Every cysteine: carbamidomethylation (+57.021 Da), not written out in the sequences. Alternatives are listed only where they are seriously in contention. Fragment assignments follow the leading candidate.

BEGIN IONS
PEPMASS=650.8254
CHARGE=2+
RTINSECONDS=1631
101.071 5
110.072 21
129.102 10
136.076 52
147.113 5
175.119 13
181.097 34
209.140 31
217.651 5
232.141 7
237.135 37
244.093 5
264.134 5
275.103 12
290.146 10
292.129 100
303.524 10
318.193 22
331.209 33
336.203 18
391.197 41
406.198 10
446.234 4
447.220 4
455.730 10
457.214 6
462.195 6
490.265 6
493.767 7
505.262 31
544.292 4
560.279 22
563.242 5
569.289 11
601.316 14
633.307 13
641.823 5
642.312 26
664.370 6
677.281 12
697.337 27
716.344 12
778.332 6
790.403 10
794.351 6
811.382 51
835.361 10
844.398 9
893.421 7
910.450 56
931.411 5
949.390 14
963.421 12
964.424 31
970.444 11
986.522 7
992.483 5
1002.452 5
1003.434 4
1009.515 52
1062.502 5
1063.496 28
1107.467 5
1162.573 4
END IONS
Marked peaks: y1 at 175.119, y2 at 232.141, y3 at 331.209, y4 at 446.234, y5 at 560.279, y6 at 697.337, y7 at 811.382, y7^2 at 406.198, y8 at 910.450, y8^2 at 455.730, y9 at 1009.515, y9^2 at 505.262, y10^2 at 569.289, b2 at 292.129, b3 at 391.197, b4 at 490.265, b8 at 970.444, y7-NH3 at 794.351, y8-NH3 at 893.421, y8-NH3^2 at 447.220, y9-NH3 at 992.483, b2-NH3 at 275.103, a2 at 264.134, p-H2O^2 at 641.823, p-NH3^2 at 642.312, immonium Q at 101.071, immonium H at 110.072, immonium Y at 136.076
Best hit: YQVVNHNDVGR, 0.99
Modified residues: none; Backbone bonds with an ion: 10 of 10; Precursor neutral mass: 1299.636 Da; Residues the ladder does not order: none

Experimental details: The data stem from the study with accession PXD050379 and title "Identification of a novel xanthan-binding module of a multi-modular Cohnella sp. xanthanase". Biological source: Cohnella sp. The sample: strain: 56 VKM B-36720; genome: JAZDQE000000000; material: culture supernatant (secretome); extract: in-gel tryptic digest. Proteolysis was carried out with trypsin. MS2 spectra: HCD, acquired on Q Exactive HF.